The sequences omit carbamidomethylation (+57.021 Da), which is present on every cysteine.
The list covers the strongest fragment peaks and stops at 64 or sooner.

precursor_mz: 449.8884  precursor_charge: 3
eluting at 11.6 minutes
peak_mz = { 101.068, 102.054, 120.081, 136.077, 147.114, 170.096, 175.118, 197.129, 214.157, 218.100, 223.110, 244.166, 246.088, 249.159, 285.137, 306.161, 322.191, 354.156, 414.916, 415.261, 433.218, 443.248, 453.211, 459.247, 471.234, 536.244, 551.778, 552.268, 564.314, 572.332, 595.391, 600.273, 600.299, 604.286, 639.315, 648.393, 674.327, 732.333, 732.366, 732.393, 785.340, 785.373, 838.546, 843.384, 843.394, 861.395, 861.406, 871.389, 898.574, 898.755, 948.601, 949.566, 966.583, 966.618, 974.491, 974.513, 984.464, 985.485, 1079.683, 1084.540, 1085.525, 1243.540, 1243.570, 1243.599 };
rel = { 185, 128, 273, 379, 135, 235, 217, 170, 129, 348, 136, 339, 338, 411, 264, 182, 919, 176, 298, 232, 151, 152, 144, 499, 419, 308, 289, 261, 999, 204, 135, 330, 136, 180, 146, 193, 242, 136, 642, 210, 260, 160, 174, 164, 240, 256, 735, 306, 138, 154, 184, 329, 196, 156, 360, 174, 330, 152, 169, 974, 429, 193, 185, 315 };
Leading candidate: NMQIECLHFR (90%)
Modifications: only the fixed ones; Calculated monoisotopic mass: 1346.6224 Da; Error: +15.6 ppm; Matched intensity: 38%; Bond coverage: 8 of 9; From protein: Lipoprotein (A0A0K0EI90); Position in protein: 147-156; Precursor neutral mass: 1346.643 Da
Marked peaks:
102.054	immonium E
120.081	immonium F
175.118	y1
218.100	a2
246.088	b2
322.191	y2
459.247	y3
551.778	y8(2+)
572.332	y4
732.366	y5
843.394	y6-H2O
861.406	y6
871.389	b7-H2O
974.491	y7
1084.540	y8-H2O
1085.525	y8-NH3

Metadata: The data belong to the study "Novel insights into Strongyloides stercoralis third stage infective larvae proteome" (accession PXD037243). Organism of origin: Strongyloides stercoralis. 10,000 iL3 lysed in RapiGest/TEAB with sonication; reduced (TCEP), alkylated (iodoacetamide), trypsin-digested, C18 cleanup. Micro-LC (Halo C18) and nano-LC (PepMap C18) with TripleTOF 5600+ DDA; searched with ProteinPilot/Mascot against S. stercoralis UniProt. Recorded for this sample: material: infective third-stage larvae (iL3); time: 3 days agar plate culture; extract: RapiGest SF in TEAB lysate, tryptic digest. The enzyme used for digestion was trypsin. Measurements were performed with TripleTOF 5600 as the instrument.